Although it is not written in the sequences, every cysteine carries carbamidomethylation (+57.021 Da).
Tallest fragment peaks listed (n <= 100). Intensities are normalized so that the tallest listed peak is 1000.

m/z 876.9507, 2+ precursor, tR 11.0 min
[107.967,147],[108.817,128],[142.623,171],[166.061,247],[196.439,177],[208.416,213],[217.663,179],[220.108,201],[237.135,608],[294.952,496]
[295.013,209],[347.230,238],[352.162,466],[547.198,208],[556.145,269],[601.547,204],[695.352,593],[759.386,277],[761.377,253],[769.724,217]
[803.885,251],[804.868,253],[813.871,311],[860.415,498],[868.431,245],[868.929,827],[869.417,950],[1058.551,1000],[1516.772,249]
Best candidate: VHDSQKPQDQDKLSK [probable, 90%]
Elemental formula: C73H121N23O27
Monoisotopic mass: 1751.8802 Da
Matched intensity: 36%
Bonds covered: 5 of 14
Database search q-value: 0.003
Protein: Cap-specific mRNA (nucleoside-2'-O-)-methyltransferase 1 (CMTR1, Q8N1G2)
Position in protein: 809-823
Neutral mass: 1751.887 Da
Residues the ladder does not order: V1-H2, S4-K6, P7-K12, L13-S14
Ions assigned: y3 at 347.230, y9 at 1058.551, y13 at 1516.772, b2 at 237.135, b3 at 352.162, b6 at 695.352, b14^2 at 803.885, precursor-NH3^2 at 868.431

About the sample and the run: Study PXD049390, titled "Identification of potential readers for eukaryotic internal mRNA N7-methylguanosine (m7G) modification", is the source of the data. The sample material stems from Homo sapiens. Recorded for this sample: strain: HepG2; material: cell lysate; extract: biotinylated RNA probe streptavidin pull-down; fraction: gel band 03. Cleavage enzyme: trypsin. The instrument was Orbitrap Fusion Lumos.